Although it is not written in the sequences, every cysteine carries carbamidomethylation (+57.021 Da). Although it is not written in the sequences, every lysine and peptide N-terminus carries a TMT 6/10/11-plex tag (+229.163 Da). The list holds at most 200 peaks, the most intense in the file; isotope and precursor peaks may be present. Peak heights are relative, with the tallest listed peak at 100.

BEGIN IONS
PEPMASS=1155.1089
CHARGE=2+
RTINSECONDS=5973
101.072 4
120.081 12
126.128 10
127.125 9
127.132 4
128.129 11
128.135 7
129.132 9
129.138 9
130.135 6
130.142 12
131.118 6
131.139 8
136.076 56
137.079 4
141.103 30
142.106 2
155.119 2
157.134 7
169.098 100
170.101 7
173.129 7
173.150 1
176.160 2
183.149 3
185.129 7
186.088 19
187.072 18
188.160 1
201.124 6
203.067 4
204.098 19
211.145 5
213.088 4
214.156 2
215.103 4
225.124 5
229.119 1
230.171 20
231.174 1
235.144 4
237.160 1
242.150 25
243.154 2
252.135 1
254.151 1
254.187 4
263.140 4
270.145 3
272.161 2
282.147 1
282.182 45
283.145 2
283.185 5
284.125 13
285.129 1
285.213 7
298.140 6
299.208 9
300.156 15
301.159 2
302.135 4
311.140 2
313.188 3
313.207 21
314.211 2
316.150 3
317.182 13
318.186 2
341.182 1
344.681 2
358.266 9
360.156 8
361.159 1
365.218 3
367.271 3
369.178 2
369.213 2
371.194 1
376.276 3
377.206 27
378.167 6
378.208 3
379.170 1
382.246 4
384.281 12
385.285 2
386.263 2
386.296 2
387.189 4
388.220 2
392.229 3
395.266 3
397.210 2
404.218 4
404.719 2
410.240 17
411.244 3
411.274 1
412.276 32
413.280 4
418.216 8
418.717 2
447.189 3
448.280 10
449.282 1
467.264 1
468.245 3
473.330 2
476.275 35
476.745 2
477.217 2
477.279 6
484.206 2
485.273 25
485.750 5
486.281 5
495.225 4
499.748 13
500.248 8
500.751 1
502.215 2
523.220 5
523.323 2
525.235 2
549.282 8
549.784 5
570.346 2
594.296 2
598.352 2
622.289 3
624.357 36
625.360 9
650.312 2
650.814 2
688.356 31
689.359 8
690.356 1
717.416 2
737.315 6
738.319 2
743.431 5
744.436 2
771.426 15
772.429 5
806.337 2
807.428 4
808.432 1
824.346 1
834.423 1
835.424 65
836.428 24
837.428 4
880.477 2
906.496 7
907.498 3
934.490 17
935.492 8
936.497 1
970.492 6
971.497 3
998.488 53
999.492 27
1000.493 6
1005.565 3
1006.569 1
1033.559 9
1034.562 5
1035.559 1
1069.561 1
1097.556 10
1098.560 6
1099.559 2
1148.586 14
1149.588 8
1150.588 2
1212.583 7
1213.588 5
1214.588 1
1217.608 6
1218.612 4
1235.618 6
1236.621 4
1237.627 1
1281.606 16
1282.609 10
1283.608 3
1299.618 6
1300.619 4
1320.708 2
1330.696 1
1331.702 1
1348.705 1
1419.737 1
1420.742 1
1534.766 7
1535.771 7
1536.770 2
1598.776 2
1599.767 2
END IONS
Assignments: 204.098 (y2), 317.182 (y3), 388.220 (y4), 485.273 (y5), 598.352 (y6), 377.206 (b1), 476.275 (b2), 688.356 (b4), 835.424 (b5), 998.488 (b6), 1097.556 (b7), 1212.583 (b8), 1299.618 (b9), 1598.776 (b12), 186.088 (y2-18), 187.072 (y2-17), 300.156 (y3-17), 371.194 (y4-17), 468.245 (y5-17), 880.477 (y9-17), 412.276 (b2-64), 624.357 (b4-64), 771.426 (b5-64), 934.490 (b6-64), 1033.559 (b7-64), 1148.586 (b8-64), 1235.618 (b9-64), 1281.606 (b9-18), 1348.705 (b10-64), 1419.737 (b11-64), 1534.766 (b12-64), 448.280 (a2), 807.428 (a5), 970.492 (a6), 1069.561 (a7), 254.151 (internal SIA-18), 272.161 (internal SIA), 282.182 (internal LPA), 284.125 (internal VDS-18), 298.140 (internal DSI-18), 302.135 (internal VDS), 313.188 (internal ALQ), 316.150 (internal DSI), 360.156 (internal PDF), 378.167 (internal YVD), 387.189 (internal DSIA), 395.266 (internal LLPA), 410.240 (internal PALQ), 523.220 (internal PDFY), 525.235 (internal DFYV), 622.289 (internal PDFYV), 737.315 (internal PDFYVD), 101.072 (Imm-Q), 120.081 (Imm-F), 136.076 (Imm-Y), 230.171 (whole tag), 126.128 (tag reporter), 127.125 (tag reporter), 127.132 (tag reporter), 128.129 (tag reporter), 128.135 (tag reporter), 129.132 (tag reporter), 129.138 (tag reporter), 130.135 (tag reporter), 130.142 (tag reporter), 131.139 (tag reporter), 137.079 (Imm-Y 13C), 231.174 (whole tag 13C), 283.185 (internal LPA 13C), 285.129 (internal VDS-18 13C), 301.159 (y3-17 13C), 318.186 (y3 13C), 361.159 (internal PDF 13C), 378.208 (b1 13C), 379.170 (internal YVD 13C), 411.244 (internal PALQ 13C), 413.280 (b2-64 13C), 449.282 (a2 13C), 477.279 (b2 13C), 486.281 (y5 13C), 625.360 (b4-64 13C), 689.359 (b4 13C), 690.356 (b4 13C2), 738.319 (internal PDFYVD 13C), 772.429 (b5-64 13C), 808.432 (a5 13C), 836.428 (b5 13C), 837.428 (b5 13C2), 935.492 (b6-64 13C), 936.497 (b6-64 13C2), 971.497 (a6 13C), 999.492 (b6 13C), 1000.493 (b6 13C2), 1034.562 (b7-64 13C), 1035.559 (b7-64 13C2), 1098.560 (b7 13C), 1099.559 (b7 13C2), 1149.588 (b8-64 13C), 1150.588 (b8-64 13C2), 1213.588 (b8 13C), 1214.588 (b8 13C2), 1236.621 (b9-64 13C), 1237.627 (b9-64 13C2), 1282.609 (b9-18 13C), 1283.608 (b9-18 13C2), 1300.619 (b9 13C), 1420.742 (b11-64 13C), 1535.771 (b12-64 13C), 1536.770 (b12-64 13C2), 1599.767 (b12 13C)
Shortlist:
1) M[Oxidation]VPDFYVDSIADLLPALQG [0.99]
Modified residues: oxidation on M1
Elemental formula: C103[13C]4H166N21[15N]O32S
Precursor mass error: +7.3 ppm
Share of listed intensity explained: 69%
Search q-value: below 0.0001
Protein: Glycerol-3-phosphate phosphatase (Pgp, Q8CHP8)
Protein's organism: Mus musculus

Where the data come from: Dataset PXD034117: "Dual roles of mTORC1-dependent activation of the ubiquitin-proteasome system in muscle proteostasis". The sample comes from Mus musculus. The sample: material: skeletal muscle. Protein cleavage by trypsin. The instrument in this experiment was Q Exactive HF.